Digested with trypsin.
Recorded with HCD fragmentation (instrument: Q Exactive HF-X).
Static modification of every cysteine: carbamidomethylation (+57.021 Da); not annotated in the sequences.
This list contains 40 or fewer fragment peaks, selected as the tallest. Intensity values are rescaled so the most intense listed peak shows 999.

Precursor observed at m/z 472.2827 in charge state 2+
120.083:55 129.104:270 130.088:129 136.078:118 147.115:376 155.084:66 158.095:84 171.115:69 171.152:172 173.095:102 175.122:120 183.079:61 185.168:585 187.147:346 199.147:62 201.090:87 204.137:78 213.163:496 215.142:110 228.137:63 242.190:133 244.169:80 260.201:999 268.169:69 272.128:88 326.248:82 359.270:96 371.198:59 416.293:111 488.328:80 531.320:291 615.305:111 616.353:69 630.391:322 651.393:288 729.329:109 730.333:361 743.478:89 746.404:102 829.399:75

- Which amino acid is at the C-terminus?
  Lysine [K].

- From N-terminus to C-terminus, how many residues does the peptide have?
  The peptide is 9 residues long.

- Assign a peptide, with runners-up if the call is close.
  EAIVDGVIK
Match probability: 0.99

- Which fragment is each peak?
  129.104 is y1-18 | 130.088 is y1-17 | 147.115 is y1 | 173.095 is a2 | 183.079 is b2-18 | 201.090 is b2 | 242.190 is y2-18 | 260.201 is y2 | 272.128 is int(VDG) | 359.270 is y3 | 371.198 is int(VDGV) | 416.293 is y4 | 531.320 is y5 | 630.391 is y6 | 743.478 is y7